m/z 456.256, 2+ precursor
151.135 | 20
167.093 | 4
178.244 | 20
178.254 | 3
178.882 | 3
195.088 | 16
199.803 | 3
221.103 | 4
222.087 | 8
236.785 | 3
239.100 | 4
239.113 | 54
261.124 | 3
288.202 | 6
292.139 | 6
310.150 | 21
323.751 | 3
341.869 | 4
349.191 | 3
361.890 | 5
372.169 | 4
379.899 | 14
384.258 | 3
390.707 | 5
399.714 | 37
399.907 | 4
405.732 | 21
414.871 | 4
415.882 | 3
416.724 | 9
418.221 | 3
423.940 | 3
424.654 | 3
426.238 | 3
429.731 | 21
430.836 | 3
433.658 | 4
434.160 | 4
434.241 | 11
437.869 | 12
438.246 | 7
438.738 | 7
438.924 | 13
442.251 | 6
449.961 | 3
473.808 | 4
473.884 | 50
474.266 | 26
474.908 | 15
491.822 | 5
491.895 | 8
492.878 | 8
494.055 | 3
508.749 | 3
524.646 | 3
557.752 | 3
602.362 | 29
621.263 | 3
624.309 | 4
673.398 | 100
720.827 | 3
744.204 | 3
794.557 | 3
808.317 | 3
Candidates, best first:
* THAKGERL (0.99)
Mods: none
Molecular formula: C38H66N14O12
Explained intensity: 42%
Bonds covered: 6 of 7
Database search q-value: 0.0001
Source protein: Kinesin-like protein KIF18B (KIF18B, Q86Y91)
Protein positions: 264-271
Taxon: Homo sapiens
Neutral mass: 910.497 Da
Order taken from the database: G5-E6
Annotation:
b2-H2O: 221.103
b2: 239.113
y2: 288.202
b3-H2O: 292.139
b3: 310.150
b7^2: 390.707
y7^2: 405.732
b4: 438.246
y4: 474.266
y5: 602.362
b6: 624.309
y6: 673.398

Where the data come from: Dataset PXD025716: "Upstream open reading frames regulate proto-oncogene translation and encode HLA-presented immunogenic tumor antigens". Sample: Homo sapiens. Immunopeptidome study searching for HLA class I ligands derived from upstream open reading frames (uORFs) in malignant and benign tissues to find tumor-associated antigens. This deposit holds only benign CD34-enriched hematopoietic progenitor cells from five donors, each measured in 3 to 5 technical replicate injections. Recorded for this sample: material: CD34-enriched hematopoietic progenitor cells from mobilized blood; clinical group: benign (no hematological malignancy); extract: HLA class I peptides (W6/32 immunoaffinity); method: nano-LC-MS/MS, Orbitrap Fusion Lumos, CID, positive. Enzyme: none (no digestion step). These are CID spectra.